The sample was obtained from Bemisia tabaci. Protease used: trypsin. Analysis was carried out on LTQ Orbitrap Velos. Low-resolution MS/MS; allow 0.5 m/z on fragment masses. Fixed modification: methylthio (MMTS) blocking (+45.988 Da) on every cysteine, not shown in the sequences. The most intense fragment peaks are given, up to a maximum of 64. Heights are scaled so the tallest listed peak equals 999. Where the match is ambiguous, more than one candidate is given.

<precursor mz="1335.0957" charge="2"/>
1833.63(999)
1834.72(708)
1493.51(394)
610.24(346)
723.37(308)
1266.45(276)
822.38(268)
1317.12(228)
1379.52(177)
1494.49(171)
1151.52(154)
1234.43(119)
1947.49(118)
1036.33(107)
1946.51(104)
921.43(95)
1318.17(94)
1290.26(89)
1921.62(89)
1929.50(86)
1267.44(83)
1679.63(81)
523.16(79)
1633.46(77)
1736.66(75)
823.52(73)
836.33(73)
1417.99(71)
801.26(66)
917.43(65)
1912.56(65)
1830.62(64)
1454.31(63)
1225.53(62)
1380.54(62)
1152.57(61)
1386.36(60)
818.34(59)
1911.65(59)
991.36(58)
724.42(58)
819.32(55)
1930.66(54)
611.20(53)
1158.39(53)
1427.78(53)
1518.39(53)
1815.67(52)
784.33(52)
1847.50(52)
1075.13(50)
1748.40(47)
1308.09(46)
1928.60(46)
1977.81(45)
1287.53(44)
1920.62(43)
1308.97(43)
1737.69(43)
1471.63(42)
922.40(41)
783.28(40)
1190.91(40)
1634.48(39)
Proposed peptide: SNSMTNGGSPGWNLDDDVVISGFSGR, firm
Modifications: none
Chemical formula: C111H169N33O42S
Calculated mass: 2668.1824 Da
Precursor mass error: -2.1 ppm
Intensity explained: 83%
Backbone bonds with an ion: 18 of 25
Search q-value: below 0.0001
Precursor neutral mass: 2668.177 Da
Order not shown by the fragments: S1-N2, M4-T5, N6-G7, G22-R26
Fragment matches: y17 (1833.63), y17 isotope (1834.72), y14 (1493.51), y6 (610.24), y7 (723.37), y12 (1266.45), y8 (822.38), y13 (1379.52), y14 isotope (1494.49), y11 (1151.52), y24^2+ (1234.43), b19 isotope (1947.49), y10 (1036.33), b19 (1946.51), y9 (921.43), b13 (1290.26), b19-NH3 (1929.50), y12 isotope (1267.44), y15 (1679.63), y5 (523.16), b16 (1633.46), y16 (1736.66), y8 isotope (823.52), b9 (836.33), y17^2+ (917.43), b18-NH3 (1830.62), y13 isotope (1380.54), y11 isotope (1152.57), b14-NH3 (1386.36), b9-H2O (818.34), y7 isotope (724.42), b19-NH3 isotope (1930.66), y6 isotope (611.20), b12-H2O (1158.39), b15 (1518.39), y17-H2O (1815.67), b18 (1847.50), y21^2+ (1075.13), b17 (1748.40), b19-H2O (1928.60), y19 (1977.81), y18 (1920.62), y16 isotope (1737.69), y9 isotope (922.40), y23^2+ (1190.91), b16 isotope (1634.48)